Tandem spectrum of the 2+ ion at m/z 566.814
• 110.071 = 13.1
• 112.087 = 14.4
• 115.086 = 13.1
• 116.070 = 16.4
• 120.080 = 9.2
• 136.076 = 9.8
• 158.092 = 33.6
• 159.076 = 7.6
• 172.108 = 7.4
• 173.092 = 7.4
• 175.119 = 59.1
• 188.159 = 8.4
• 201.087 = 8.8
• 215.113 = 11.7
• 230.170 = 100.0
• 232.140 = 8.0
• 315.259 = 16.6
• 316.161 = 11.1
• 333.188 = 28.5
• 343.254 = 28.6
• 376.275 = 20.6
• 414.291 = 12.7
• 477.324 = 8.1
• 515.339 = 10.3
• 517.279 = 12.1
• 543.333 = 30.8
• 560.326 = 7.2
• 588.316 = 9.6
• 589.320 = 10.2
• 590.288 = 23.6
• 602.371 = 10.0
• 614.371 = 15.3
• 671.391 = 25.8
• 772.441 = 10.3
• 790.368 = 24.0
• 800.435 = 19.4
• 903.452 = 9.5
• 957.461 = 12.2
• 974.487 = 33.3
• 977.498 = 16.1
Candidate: [TMT6plex]-LAEAGETGR
P(correct): 0.99
Matched intensity: 69%
Bond coverage: 8 of 8
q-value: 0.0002
Source protein: Probable JmjC domain-containing histone demethylation protein 2C (JMJD1C, Q15652)
Position in protein: 1345-1353
Labelled peaks:
intact tag: 230.170
y1: 175.119
y1-NH3: 158.092
b3: 543.333
b1: 343.254
y3: 333.188
b5: 671.391
y8: 790.368
y6: 590.288
b6: 800.435
a1: 315.259
b4: 614.371
imm R-NH3: 112.087
b2: 414.291
y2-NH3: 215.113
y3-NH3: 316.161
a6: 772.441
a3: 515.339
int. AE: 201.087
y2: 232.140
int. TG: 159.076
int. AE-CO: 173.092

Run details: Species: Homo sapiens. Conditions of this sample: strain: MIA PaCa-2; material: cells. Digestion enzyme: trypsin. Tandem mass spectra were obtained on Q Exactive.